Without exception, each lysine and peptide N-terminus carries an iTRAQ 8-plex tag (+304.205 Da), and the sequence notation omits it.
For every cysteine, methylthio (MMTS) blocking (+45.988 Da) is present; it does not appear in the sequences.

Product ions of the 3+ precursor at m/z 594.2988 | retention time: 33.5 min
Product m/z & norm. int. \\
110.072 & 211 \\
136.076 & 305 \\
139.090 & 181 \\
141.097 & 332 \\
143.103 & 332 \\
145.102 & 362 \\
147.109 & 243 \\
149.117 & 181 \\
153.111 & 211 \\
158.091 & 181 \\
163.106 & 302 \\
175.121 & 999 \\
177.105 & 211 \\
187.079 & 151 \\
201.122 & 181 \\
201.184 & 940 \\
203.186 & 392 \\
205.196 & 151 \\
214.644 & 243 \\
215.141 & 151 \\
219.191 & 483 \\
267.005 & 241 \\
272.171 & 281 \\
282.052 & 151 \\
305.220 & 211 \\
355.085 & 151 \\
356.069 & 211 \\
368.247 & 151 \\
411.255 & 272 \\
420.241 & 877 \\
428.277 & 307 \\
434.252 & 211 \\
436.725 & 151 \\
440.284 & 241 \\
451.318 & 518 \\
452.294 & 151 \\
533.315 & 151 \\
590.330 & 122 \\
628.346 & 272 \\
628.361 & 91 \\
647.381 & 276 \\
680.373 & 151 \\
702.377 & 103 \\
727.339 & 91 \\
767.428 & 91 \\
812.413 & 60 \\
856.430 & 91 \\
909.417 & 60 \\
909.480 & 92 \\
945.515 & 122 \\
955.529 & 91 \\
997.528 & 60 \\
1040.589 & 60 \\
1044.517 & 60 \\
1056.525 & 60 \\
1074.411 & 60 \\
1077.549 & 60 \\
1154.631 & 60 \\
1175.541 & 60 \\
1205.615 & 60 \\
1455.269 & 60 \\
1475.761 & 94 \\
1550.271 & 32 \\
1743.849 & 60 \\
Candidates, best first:
1. DLGGFDEDAEPRR [0.98]
Mods: only the fixed ones
Elemental formula: C68[13C]7H117N22[15N]O27
Monoisotopic mass: 1779.8694 Da
Precursor mass error: +2.9 ppm
Protein match: 45 kDa calcium-binding protein (SDF4, Q9BRK5)
Location: 86-98
Taxon: Homo sapiens
Precursor neutral mass: 1779.875 Da
Stretches of unproven order: F5-D6, E7-D8, A9-E10, P11-R12
Annotation:
| m/z | ion |
|---|---|
| 158.091 | y1-NH3 |
| 175.121 | y1 |
| 214.644 | y3++ |
| 411.255 | y3-NH3 |
| 420.241 | b1 |
| 428.277 | y3 |
| 436.725 | y7++ |
| 533.315 | b2 |
| 628.346 | y5 |
| 647.381 | b4 |
| 909.480 | b6 |

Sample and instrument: Derived from Homo sapiens. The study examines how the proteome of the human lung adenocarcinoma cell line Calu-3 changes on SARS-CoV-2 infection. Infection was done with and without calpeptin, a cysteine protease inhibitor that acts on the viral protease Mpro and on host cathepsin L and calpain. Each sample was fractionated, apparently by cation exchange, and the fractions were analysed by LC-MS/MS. Recorded for this sample: strain: Calu-3; material: cells. Protein cleavage by trypsin. Instrument of acquisition: TripleTOF 5600.